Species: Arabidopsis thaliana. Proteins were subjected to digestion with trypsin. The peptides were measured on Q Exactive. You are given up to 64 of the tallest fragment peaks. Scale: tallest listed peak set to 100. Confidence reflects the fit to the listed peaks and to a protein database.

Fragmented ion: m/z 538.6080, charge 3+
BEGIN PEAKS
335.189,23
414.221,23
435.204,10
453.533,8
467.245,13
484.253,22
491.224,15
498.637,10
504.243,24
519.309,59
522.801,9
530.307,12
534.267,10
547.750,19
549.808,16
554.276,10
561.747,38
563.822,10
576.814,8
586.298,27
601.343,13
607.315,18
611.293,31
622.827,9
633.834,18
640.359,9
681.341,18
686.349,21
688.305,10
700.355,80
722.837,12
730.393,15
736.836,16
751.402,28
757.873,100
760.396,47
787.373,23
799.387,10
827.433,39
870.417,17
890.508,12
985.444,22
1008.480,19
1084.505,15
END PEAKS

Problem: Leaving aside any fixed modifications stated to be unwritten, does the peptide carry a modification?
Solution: No, there is none to report.

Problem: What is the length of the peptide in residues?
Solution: Length: 13 residues.

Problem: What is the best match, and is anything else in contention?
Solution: VDWRETPEAHVFK
Match probability: 99%
Alternative assignments: none in contention

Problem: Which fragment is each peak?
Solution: y7^2+ at 414.221 | RETP internal at 484.253 | y4 at 530.307 | PEAHV internal at 534.267 | y5 at 601.343 | y10^2+ at 607.315 | b10^2+ at 611.293 | y11^2+ at 700.355 | y6 at 730.393 | y12^2+ at 757.873 | b6 at 787.373 | y7 at 827.433 | b9 at 1084.505

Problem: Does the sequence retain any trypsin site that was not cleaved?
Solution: Yes, 1; the enzyme did not cut after R4.

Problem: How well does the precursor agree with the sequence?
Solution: Using the theoretical m/z of 538.6072, one obtains an error of +1.5 ppm.